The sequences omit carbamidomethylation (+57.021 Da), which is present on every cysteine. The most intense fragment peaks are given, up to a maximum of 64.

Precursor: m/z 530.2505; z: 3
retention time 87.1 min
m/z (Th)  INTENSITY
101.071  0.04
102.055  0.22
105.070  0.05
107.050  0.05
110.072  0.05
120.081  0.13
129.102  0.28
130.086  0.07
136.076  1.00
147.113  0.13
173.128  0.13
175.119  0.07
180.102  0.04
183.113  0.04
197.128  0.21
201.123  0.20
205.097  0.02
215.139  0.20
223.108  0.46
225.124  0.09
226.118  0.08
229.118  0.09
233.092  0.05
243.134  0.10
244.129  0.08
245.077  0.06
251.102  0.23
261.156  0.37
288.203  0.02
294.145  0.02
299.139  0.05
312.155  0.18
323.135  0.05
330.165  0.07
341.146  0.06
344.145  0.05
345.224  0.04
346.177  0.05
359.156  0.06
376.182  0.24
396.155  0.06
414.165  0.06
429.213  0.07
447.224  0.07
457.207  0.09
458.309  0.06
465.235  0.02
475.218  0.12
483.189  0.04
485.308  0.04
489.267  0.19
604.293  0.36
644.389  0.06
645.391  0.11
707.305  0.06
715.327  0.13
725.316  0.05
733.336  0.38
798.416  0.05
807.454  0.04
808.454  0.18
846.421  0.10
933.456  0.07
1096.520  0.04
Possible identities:
1) ELSYYSLEDLN[+0.9840]NK (0.98)
PTMs: deamidation on N11
Molecular formula: C70H105N15O27
Calculated monoisotopic mass: 1587.7304 Da
Precursor mass error: -0.5 ppm
Matched intensity: 65%
Backbone bonds with an ion: 11 of 12
Protein match: Complement C5 (C5, P01031)
Residues: 309-321
Taxon: Homo sapiens
Measured neutral mass: 1587.730 Da
Order not shown by the fragments: E1-L2
Fragment ions:
147.11,y(1)
261.16,y(2)
376.18,y(3)
489.27,y(4)
604.29,y(5)
733.34,y(6)
846.42,y(7)
933.46,y(8)
1096.52,y(9)
243.13,b(2)
330.17,b(3)
129.10,y(1)-H2O
130.09,y(1)-NH3
244.13,y(2)-NH3
359.16,y(3)-NH3
715.33,y(6)-H2O
225.12,b(2)-H2O
312.16,b(3)-H2O
475.22,b(4)-H2O
725.32,b(6)-H2O
102.06,a(1)
215.14,a(2)
173.13,internal LS-CO
183.11,internal LS-H2O
201.12,internal LS
229.12,internal DL
245.08,internal ED
344.15,internal DLN[+0.9840]
136.08,Imm-Y
Probably mixed in: SYYWIGIR (2+, m/z 529.28): y(1) 175.12, b(2) 251.10, y(2) 288.20, y(3) 345.22, b(3) 414.17, y(4) 458.31, y(5) 644.39, y(6) 807.45

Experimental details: The biological material was derived from Homo sapiens. Sample details: extract: depleted plasma, basic reversed-phase peptide fraction; fraction: 6. The proteins were cleaved with trypsin. The method of fragmentation was HCD.